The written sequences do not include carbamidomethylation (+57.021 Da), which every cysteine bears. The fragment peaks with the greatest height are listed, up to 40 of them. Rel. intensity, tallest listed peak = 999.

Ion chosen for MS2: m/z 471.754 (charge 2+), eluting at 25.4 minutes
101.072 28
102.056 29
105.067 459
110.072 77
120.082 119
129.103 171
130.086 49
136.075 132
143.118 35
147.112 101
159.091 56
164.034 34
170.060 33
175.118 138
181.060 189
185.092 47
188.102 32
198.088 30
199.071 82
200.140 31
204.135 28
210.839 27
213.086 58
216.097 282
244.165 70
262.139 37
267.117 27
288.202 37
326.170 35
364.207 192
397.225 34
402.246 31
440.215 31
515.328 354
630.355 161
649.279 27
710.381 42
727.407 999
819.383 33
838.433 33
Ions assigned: 727.41 y6, 515.33 y4, 216.10 b2, 364.21 y6++, 630.36 y5, 175.12 y1, 199.07 b2-NH3, 213.09 int PD, 185.09 int PD-CO, 710.38 y6-NH3, 288.20 y2, 326.17 int PDL, 838.43 y7-NH3, 188.10 a2, 440.22 int PDLN, 402.25 y3, 198.09 b2-H2O, 101.07 Q immonium
Peptide: SQPDLNLR
Confidence: high
Lower-ranked matches: none in contention
Mods: none; Theoretical neutral mass: 941.4930 Da; Share of listed intensity explained: 59%; From protein: Neutral and basic amino acid transport protein rBAT-like (LOC116304662, A0A6P8ITS1); Neutral mass: 941.493 Da; Stretches of unproven order: S1-Q2

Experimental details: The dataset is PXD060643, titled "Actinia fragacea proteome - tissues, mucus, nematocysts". The sample was obtained from Actinia fragacea. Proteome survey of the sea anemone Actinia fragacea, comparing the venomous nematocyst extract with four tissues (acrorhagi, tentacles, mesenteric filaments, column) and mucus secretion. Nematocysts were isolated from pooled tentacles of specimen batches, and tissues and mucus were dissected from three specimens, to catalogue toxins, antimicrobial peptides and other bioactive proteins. Sample conditions: extract: SDT buffer protein extract, trypsin digest. Digest: trypsin. Acquisition was done on Q Exactive HF.